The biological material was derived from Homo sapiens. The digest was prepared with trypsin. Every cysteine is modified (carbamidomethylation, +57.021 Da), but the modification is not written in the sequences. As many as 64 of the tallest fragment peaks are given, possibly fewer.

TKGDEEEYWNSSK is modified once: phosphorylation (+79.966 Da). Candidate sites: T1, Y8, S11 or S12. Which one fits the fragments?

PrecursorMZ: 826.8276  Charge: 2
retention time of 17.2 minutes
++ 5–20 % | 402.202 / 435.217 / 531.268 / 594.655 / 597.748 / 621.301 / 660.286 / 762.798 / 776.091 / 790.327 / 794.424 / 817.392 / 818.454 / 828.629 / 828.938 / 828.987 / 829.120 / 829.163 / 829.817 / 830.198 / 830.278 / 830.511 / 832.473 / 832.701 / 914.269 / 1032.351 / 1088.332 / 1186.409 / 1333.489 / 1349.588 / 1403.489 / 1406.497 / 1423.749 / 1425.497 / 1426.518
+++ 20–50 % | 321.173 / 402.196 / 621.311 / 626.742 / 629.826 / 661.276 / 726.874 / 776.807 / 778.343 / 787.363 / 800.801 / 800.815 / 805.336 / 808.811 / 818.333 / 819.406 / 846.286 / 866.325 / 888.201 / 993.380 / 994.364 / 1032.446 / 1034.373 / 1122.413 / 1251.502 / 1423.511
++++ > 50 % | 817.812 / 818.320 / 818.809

The modification lies on Y8, hence TKGDEEEY[+79.9663]WNSSK. y3 at 321.173, y4 at 435.217 and y5 at 621.301 can be explained by Y8 but not by S11. The observation of y3 at 321.173, y4 at 435.217 and y5 at 621.301 is consistent with Y8 and inconsistent with S12. Putting the modification on Y8 matches b4 at 402.196, y7 at 993.380 and y11 at 1423.511; putting it on T1 does not.

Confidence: almost certain, 99%
Explained peaks:
* 321.173 = y3 +SSK
* 435.217 = y4 +N
* 621.301 = y5 +W
* 993.380 = y7 +EY[+79.9663]
* 1122.413 = y8 +E
* 1423.511 = y11 +GDE
* 402.196 = b4
* 660.286 = b6 +EE
* 1032.351 = b8 +EY[+79.9663]
* 1406.497 = y11-NH3
* 817.812 = prec-H2O²⁺
* 818.320 = prec-NH3²⁺